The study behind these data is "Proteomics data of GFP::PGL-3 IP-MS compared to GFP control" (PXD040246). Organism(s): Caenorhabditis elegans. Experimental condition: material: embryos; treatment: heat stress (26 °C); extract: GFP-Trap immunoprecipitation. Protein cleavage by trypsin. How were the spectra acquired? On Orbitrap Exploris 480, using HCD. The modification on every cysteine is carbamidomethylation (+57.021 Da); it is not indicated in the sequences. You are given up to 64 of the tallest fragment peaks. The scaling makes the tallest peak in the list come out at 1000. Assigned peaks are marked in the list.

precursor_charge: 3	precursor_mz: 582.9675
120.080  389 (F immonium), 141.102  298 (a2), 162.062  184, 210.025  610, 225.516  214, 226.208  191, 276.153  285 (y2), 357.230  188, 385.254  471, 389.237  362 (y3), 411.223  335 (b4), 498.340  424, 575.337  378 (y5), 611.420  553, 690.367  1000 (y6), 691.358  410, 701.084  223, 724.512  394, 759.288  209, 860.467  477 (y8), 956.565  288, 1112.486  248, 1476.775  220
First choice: APEIFQSNGLDSVIEK
Probability correct: 90%
Formula: C77H123N19O27; Calculated mass: 1745.8836 Da; Precursor error: -1.7 ppm; Matched intensity: 42%; Cleavages seen: 6 of 15; Protein: PARP-type domain-containing protein (CELE_K07C5.3, Q21275); Organism: Caenorhabditis elegans; Order taken from the database: A1-I4, F5-N8, G9-L10, S12-V13, E15-K16